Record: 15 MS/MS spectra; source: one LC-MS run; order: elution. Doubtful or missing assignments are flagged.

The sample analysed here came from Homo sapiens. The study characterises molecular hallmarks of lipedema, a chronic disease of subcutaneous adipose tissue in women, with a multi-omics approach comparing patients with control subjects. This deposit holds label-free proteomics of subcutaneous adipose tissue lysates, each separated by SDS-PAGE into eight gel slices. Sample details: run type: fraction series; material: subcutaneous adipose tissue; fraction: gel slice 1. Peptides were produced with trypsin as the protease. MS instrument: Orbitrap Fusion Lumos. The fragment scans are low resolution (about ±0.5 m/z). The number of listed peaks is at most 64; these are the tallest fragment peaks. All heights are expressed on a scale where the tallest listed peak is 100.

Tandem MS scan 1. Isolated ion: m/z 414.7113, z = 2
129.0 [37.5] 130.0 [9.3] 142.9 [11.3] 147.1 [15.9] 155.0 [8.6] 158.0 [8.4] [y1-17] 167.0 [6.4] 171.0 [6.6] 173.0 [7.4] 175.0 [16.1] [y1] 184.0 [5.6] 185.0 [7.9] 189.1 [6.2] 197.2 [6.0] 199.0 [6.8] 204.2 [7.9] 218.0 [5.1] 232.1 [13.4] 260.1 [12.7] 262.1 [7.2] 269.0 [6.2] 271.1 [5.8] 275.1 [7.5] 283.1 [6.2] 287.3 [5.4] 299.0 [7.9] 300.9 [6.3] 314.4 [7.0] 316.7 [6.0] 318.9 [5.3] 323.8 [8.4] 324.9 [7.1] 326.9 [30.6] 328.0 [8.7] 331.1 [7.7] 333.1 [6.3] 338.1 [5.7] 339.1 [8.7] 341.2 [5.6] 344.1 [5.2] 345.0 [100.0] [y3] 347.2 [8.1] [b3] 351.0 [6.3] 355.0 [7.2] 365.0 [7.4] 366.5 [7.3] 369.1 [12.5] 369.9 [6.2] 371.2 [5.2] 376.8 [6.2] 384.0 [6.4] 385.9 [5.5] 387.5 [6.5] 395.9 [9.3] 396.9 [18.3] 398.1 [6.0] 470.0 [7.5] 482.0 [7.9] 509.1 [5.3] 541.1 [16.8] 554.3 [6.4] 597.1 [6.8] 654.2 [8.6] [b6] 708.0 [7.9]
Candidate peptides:
1. QM(ox)AHAVR [65%]
2. QPEEGLR [10%]

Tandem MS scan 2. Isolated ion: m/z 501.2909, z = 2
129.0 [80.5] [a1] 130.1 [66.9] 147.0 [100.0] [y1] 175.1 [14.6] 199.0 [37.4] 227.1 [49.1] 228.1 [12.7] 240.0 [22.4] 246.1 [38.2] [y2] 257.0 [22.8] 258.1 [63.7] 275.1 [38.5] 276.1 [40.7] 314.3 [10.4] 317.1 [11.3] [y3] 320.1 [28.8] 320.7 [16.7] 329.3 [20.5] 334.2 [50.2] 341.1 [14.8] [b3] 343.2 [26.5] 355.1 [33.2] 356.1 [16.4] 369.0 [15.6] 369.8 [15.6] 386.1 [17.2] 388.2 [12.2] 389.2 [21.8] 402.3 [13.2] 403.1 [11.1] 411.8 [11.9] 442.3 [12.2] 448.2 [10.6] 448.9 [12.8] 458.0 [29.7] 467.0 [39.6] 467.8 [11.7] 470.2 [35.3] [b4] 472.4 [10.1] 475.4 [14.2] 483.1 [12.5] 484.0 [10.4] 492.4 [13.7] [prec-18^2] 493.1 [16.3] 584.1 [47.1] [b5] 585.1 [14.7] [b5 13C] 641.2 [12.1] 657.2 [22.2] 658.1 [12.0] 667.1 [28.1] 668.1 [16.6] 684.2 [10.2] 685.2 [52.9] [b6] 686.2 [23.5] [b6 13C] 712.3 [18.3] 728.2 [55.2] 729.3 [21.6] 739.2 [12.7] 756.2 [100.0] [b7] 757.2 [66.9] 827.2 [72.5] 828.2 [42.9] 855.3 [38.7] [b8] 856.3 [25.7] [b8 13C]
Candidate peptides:
1. RALENTAVK [99%]
Chemical formula: C42H76N14O14; Taxon: Homo sapiens; Residues the ladder does not order: R1-L3

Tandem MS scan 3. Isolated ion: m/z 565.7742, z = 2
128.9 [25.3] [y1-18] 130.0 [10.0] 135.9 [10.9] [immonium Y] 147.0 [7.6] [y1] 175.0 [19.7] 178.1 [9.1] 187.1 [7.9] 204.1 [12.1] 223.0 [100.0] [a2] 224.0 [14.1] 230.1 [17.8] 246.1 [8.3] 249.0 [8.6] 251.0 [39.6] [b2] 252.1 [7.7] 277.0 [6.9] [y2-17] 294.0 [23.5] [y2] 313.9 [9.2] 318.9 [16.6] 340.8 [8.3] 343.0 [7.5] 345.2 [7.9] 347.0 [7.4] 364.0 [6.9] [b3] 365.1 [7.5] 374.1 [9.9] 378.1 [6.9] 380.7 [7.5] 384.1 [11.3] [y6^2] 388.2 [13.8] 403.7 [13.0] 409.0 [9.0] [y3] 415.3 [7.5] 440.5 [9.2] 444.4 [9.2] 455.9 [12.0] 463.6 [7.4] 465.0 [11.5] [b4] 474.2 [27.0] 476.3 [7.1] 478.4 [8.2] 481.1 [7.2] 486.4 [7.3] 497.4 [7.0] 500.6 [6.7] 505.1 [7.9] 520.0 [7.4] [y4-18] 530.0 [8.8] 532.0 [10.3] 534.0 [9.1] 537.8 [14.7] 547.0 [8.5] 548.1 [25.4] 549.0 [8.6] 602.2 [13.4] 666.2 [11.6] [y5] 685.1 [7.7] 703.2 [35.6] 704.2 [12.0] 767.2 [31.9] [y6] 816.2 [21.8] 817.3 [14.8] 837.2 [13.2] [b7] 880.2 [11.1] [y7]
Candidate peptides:
1. SYITKEDM(ox)K [99%]
Chemical formula: C48H79N11O18S; Taxon: Homo sapiens; Residues the ladder does not order: S1-Y2, K5-E6

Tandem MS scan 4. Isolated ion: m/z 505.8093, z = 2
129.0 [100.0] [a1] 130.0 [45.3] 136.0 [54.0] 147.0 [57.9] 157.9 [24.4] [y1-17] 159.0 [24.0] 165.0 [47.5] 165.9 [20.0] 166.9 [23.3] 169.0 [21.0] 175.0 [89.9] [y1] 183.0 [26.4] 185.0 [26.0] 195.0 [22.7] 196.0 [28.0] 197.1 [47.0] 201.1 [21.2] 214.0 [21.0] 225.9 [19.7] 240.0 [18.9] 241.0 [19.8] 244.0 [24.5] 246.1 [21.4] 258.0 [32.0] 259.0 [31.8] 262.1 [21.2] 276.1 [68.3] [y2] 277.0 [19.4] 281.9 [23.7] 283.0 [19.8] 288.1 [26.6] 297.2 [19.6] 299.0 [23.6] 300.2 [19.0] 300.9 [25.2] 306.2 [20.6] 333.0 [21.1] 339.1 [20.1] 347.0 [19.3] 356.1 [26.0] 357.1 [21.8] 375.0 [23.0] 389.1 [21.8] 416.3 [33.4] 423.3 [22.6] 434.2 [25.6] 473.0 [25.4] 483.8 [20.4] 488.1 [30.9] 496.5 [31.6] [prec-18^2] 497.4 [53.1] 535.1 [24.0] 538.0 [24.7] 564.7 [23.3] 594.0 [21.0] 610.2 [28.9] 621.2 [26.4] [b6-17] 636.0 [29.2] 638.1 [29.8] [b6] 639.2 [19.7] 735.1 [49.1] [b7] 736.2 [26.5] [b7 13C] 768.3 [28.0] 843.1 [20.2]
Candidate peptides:
1. RALSPLPTR [90%]
Chemical formula: C44H79N15O12; Taxon: Homo sapiens; Residues the ladder does not order: R1-L6

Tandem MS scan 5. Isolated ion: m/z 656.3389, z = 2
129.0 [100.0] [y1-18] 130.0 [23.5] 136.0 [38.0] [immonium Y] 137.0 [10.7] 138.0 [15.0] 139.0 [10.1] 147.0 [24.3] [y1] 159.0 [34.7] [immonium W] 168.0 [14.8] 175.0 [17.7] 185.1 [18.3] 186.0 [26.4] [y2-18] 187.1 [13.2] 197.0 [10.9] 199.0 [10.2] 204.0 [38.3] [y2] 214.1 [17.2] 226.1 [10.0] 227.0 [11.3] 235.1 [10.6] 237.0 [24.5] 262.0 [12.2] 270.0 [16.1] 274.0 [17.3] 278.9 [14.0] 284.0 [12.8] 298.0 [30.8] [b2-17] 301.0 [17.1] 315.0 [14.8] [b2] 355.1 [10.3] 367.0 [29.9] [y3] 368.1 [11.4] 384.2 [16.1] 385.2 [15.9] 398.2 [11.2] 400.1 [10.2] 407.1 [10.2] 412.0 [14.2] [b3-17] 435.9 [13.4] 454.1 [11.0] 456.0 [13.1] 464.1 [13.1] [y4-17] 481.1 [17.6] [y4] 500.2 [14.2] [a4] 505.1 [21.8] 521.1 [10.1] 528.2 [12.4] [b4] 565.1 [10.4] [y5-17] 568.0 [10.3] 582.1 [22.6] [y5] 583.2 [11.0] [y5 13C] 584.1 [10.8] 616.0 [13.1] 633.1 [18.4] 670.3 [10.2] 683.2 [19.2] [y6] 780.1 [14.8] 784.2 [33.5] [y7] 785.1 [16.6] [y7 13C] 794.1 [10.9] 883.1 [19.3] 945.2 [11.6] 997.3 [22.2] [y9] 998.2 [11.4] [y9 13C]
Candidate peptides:
1. KWNVTTTNYGK [99%]
Chemical formula: C59H90N16O18; Taxon: Homo sapiens; Residues the ladder does not order: K1-W2, N3-V4

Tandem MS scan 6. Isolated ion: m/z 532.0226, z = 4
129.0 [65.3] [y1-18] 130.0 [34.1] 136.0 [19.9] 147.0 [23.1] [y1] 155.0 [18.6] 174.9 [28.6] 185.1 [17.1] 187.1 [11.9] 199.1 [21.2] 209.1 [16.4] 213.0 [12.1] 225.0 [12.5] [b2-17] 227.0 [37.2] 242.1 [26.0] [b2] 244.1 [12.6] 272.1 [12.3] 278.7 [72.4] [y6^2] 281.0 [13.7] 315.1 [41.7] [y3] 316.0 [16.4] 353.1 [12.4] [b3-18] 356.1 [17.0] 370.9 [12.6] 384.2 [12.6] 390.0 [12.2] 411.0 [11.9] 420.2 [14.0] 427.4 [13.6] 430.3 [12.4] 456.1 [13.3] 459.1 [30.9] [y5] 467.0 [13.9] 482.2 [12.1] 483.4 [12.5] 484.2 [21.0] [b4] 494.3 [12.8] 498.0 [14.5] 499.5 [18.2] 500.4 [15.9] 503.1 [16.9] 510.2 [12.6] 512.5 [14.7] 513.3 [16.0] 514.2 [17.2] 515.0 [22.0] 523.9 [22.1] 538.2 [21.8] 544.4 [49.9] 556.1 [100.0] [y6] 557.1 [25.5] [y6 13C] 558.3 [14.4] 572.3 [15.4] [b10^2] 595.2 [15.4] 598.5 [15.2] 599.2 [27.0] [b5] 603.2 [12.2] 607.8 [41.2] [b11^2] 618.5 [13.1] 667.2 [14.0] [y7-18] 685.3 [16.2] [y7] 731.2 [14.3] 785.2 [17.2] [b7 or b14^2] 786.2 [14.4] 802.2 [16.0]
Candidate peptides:
1. KLELDGEKETAPEEPGSPAK [99%]
Chemical formula: C91H149N23O35; Taxon: Homo sapiens; Residues the ladder does not order: K1-L2, E3-L4, G6-T10, P12-E13, G16-S17, P18-A19

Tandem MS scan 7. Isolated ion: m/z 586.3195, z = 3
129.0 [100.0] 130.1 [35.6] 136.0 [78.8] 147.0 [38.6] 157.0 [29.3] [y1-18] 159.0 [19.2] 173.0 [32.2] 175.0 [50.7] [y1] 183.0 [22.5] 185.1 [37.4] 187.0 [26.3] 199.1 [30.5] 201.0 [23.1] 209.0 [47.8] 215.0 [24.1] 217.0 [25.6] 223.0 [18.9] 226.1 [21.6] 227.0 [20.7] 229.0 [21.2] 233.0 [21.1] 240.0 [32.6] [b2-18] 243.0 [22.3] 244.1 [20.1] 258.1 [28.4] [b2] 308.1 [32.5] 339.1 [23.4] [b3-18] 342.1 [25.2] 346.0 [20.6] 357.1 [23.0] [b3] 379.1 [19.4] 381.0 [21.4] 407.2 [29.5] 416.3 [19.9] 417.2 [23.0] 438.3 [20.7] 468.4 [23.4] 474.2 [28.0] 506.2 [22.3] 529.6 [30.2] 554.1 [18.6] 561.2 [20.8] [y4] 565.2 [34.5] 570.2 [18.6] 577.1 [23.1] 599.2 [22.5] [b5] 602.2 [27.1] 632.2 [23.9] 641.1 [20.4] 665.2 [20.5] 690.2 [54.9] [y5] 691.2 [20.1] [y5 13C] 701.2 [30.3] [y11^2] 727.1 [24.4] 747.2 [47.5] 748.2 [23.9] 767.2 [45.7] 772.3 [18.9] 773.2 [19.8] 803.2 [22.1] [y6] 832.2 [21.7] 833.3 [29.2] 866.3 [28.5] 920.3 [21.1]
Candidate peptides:
1. EKVELLNQLEEEKR [99%]
Chemical formula: C75H129N21O27; Taxon: Homo sapiens; Residues the ladder does not order: E1-K2, E4-L5, L6-Q8, E11-K13

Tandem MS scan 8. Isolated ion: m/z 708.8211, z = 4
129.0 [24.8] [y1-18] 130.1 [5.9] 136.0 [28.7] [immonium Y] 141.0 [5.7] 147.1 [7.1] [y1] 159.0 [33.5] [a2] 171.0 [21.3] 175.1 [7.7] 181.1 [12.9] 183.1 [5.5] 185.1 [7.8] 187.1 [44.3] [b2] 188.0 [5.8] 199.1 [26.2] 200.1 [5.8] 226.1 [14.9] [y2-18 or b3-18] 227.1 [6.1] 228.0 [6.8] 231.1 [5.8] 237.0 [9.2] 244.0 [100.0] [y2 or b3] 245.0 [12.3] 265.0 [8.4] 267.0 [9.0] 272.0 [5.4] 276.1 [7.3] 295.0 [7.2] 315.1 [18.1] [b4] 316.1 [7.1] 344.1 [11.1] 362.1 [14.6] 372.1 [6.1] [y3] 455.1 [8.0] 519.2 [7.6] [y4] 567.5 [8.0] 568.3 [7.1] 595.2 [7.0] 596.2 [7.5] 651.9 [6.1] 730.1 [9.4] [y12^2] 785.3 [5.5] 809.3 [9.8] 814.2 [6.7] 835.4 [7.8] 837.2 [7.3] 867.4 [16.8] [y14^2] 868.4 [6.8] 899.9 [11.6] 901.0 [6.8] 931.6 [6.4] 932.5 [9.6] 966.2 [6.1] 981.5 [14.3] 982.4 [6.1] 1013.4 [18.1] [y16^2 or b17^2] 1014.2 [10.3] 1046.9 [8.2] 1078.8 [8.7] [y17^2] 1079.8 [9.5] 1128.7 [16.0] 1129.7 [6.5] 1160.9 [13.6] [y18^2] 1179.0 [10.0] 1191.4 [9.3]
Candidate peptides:
1. DAGAPTYMYEFQYRPSFSSDM(ox)KPK [99%]
Chemical formula: C127H182N30O40S2; Taxon: Homo sapiens; Residues the ladder does not order: D1-A2, G3-A4, P5-T6, M8-E10, F11-Q12, Y13-D20, K22-P23

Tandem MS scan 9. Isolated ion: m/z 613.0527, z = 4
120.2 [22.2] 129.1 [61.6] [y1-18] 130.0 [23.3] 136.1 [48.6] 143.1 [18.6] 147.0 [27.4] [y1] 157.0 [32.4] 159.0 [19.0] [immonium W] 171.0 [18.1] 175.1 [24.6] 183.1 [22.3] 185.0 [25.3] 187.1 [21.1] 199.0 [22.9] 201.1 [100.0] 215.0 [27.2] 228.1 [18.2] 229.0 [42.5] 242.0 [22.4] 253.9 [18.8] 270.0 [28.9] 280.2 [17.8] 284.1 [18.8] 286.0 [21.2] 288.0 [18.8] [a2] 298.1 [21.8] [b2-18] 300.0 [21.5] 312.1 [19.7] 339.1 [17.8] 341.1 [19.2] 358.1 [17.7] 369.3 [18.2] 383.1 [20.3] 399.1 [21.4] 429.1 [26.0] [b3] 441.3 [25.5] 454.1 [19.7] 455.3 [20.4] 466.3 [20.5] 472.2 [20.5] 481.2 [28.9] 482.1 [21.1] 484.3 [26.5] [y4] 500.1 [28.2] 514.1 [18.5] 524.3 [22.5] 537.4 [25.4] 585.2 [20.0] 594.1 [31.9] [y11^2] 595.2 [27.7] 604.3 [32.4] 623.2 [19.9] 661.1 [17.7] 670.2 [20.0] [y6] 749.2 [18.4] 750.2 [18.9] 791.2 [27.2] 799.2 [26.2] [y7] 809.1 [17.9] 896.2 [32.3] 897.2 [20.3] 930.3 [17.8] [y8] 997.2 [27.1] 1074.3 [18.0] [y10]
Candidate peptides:
1. EWIKPIM(ox)FSGGIGSMEADHISK [90%]
Chemical formula: C109H169N27O33S2; Taxon: Homo sapiens; Residues the ladder does not order: E1-I3, K4-G11, G13-S14, A17-D18, H19-S21

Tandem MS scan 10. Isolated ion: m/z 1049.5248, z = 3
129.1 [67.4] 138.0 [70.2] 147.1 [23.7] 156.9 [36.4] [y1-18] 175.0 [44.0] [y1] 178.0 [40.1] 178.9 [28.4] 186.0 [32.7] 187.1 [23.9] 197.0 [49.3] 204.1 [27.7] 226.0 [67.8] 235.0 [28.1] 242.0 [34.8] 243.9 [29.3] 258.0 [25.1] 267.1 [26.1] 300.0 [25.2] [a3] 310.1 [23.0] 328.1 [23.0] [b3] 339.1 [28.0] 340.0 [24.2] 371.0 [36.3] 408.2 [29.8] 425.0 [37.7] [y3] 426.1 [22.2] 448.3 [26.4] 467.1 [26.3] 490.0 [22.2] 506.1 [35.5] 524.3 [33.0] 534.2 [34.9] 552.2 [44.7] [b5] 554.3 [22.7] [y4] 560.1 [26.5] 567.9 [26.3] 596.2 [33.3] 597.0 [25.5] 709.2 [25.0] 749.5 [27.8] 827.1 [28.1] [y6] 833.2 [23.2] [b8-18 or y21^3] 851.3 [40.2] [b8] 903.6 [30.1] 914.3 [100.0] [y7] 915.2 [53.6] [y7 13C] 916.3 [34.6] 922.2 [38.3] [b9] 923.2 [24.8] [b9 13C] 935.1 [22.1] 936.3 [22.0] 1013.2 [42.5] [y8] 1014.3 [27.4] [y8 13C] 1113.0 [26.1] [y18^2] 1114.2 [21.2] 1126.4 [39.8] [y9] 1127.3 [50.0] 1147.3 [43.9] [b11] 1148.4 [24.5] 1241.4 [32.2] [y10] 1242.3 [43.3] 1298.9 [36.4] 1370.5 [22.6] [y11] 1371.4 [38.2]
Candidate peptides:
1. LTLSHPSDAPQIQEMKEDLVSSWEHIR [99%]
Chemical formula: C137H216N38O45S; Taxon: Homo sapiens; Residues the ladder does not order: L1-L3, S4-H5, P6-D8, P10-Q11, I12-K16, S22-W23, H25-I26

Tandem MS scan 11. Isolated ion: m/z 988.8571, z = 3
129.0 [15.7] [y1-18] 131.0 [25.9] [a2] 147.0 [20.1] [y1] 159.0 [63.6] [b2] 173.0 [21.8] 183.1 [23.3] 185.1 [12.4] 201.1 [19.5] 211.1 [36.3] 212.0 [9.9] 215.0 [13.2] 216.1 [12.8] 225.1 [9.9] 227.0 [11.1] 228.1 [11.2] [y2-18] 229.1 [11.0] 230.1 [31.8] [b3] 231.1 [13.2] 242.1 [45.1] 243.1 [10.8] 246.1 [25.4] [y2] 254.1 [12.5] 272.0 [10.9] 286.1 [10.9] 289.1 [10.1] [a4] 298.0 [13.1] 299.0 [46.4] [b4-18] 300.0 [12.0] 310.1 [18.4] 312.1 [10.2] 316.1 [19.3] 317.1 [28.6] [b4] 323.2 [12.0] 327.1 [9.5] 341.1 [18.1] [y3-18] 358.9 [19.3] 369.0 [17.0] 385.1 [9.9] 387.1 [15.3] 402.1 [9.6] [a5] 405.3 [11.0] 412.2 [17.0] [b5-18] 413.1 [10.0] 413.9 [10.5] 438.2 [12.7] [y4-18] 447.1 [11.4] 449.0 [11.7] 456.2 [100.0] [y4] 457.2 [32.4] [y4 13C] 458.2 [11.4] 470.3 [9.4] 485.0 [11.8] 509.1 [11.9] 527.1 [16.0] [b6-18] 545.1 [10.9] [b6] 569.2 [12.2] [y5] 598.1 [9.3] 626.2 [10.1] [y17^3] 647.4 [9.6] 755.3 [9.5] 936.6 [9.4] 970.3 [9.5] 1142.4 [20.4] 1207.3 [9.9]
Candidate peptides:
1. TGASIDAVTESGLTPLHVASFM(ox)GHLPIVK [90%]
Chemical formula: C132H214N34O41S; Taxon: Homo sapiens; Residues the ladder does not order: T1-G2, I5-D6, A7-G12, L13-H24, P26-I27

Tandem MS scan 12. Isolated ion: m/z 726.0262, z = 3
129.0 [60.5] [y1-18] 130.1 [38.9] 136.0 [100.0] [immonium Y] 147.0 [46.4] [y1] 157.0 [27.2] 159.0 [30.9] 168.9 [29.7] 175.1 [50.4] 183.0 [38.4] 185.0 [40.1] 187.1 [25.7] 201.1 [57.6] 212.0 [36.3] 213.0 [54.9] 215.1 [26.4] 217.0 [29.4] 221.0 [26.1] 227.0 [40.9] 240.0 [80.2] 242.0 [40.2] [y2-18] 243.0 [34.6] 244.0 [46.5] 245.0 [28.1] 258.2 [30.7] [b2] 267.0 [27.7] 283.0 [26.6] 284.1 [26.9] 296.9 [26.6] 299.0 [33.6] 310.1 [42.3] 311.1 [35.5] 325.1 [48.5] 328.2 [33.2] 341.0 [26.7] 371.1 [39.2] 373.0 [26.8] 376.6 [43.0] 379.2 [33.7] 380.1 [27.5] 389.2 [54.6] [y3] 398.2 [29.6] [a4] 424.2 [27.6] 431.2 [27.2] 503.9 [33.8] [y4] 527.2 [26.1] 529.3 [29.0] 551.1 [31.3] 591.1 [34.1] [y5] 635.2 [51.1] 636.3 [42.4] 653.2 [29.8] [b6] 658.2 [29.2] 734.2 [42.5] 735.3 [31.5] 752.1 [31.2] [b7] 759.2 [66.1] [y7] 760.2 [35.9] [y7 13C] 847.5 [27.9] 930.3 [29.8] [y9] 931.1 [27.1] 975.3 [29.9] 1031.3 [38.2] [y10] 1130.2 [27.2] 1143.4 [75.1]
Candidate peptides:
1. EQAPNLVYMVTGNPASDEIK [99%]
Chemical formula: C94H150N24O33S; Taxon: Homo sapiens; Residues the ladder does not order: E1-Q2, A3-L6, Y8-V10, G12-N13, P14-A15, E18-I19

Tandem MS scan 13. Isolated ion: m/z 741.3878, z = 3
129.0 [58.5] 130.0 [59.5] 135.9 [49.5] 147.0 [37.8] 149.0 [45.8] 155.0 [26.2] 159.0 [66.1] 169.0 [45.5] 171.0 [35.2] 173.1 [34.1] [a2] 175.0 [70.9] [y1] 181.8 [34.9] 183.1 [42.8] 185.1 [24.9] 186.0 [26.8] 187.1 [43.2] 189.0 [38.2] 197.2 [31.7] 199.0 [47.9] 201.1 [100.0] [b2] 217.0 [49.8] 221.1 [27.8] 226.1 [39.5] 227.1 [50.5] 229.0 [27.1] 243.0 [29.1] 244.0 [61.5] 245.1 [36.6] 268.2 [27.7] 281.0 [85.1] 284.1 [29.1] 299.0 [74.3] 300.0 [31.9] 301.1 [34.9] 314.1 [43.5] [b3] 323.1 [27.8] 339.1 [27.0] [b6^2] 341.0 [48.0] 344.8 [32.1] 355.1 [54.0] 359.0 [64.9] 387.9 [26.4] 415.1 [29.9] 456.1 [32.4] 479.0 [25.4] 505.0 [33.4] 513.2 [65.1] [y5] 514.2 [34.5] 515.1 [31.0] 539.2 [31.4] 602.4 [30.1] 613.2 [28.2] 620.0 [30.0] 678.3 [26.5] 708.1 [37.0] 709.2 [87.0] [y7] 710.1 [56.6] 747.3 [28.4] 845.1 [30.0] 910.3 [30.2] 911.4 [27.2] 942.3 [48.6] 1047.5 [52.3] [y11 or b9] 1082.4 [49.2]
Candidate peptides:
1. AELFESLQEQPGALPVPGPSR [90%]
Chemical formula: C99H156N26O32; Taxon: Homo sapiens; Residues the ladder does not order: A1-E2, F4-S6, L7-L14, P15-V16, P17-S20

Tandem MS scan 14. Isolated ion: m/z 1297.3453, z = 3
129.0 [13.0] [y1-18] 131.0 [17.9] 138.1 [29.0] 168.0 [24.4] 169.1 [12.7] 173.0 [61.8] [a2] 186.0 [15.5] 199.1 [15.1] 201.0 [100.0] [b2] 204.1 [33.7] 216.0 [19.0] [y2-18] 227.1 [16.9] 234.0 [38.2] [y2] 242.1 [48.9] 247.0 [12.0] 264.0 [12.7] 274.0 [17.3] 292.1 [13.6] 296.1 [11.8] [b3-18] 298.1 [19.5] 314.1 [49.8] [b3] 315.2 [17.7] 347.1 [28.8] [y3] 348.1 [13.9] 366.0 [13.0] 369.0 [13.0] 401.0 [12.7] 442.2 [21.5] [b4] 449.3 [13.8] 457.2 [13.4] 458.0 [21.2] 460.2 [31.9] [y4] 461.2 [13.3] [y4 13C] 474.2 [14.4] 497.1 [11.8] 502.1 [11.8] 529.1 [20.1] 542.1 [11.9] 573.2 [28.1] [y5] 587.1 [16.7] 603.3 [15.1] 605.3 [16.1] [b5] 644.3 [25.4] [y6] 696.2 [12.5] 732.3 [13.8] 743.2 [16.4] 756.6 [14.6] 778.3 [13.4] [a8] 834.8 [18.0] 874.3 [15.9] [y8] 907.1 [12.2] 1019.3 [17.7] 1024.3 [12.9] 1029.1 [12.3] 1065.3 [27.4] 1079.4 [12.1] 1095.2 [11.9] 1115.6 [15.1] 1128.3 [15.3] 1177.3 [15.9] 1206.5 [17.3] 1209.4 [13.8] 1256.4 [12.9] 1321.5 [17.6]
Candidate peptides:
1. SLLQYGGSANAESVQGVTPLHLAAQEGHAEMVALLLSK [90%]
Chemical formula: C170H277N47O55S; Taxon: Homo sapiens; Residues the ladder does not order: S1-L2, G6-E30, M31-V32, S37-K38

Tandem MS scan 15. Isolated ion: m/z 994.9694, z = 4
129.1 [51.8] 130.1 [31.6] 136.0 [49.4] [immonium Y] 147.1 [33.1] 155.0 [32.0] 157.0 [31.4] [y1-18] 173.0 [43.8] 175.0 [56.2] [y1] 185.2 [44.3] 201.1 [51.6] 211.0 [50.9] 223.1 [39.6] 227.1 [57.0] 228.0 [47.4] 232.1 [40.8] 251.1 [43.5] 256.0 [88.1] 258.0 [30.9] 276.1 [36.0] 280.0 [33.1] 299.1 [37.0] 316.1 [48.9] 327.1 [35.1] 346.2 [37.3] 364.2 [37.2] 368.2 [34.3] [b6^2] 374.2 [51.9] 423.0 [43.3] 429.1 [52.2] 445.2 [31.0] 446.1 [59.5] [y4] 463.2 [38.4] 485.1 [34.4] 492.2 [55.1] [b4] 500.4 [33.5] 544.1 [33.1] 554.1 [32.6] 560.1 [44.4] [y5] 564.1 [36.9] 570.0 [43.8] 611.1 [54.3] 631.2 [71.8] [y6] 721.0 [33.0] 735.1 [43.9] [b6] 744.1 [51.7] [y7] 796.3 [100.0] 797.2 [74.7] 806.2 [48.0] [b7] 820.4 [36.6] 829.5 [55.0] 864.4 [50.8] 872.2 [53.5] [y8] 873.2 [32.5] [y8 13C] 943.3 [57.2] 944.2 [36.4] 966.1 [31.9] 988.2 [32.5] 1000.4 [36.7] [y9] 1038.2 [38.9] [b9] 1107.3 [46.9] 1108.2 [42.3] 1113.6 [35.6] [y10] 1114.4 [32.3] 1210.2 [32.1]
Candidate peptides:
1. YRGDQDATMSILDISM(ox)MTGFAPDTDDLKQLANGVDR [35%]
2. YRGDQDATMSILDISMM(ox)TGFAPDTDDLKQLANGVDR [35%]
3. YRGDQDATM(ox)SILDISMMTGFAPDTDDLKQLANGVDR [20%]
Taxon: Homo sapiens